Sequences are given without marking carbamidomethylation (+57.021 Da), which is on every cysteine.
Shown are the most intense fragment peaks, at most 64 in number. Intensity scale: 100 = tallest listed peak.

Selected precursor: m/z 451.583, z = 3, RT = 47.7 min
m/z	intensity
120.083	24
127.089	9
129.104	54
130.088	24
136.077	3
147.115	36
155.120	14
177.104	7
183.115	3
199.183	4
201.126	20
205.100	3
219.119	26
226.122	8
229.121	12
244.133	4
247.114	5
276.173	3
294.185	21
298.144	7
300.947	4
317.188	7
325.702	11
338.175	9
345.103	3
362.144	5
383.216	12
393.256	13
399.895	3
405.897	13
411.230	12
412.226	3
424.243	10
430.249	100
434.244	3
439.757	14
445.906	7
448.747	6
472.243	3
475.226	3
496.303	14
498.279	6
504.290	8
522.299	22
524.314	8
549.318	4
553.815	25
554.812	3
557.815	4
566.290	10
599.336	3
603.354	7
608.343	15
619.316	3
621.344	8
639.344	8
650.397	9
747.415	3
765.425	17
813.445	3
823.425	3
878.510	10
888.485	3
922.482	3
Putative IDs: {"M[Oxidation]VDLLDKEVFK": "99%"}
Elemental formula: C61H101N13O19S | Share of listed intensity explained: 77% | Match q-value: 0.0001 | Species: Brochothrix thermosphacta | Observed mass: 1351.727 Da
Peaks accounted for: 120.083 = imm(F); 129.104 = y1-H2O; 130.088 = y1-NH3; 147.115 = y1; 183.115 = b2-CH4SO; 201.126 = internal-DL-CO; 219.119 = a2; 229.121 = internal-DL; 244.133 = internal-DK; 247.114 = b2; 276.173 = y2-H2O; 294.185 = y2; 298.144 = b3-CH4SO; 317.188 = y5-NH3++; 325.702 = y5++; 362.144 = b3; 383.216 = y6++; 393.256 = y3; 411.230 = b4-CH4SO; 430.249 = prec-CH4SO+++; 439.757 = y7++; 445.906 = prec-NH3+++; 472.243 = internal-DKEV; 475.226 = b4; 496.303 = y8++; 504.290 = y4-H2O; 522.299 = y4; 524.314 = b5-CH4SO; 553.815 = y9++; 603.354 = y10++; 639.344 = b6-CH4SO; 650.397 = y5; 747.415 = y6-H2O; 765.425 = y6; 878.510 = y7

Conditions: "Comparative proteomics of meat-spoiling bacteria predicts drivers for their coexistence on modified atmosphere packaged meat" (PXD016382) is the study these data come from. Sample conditions: material: bacterial cells; medium: meat simulation medium; time: exponential growth phase. Enzyme: trypsin. Acquisition: HCD on Q Exactive HF-X.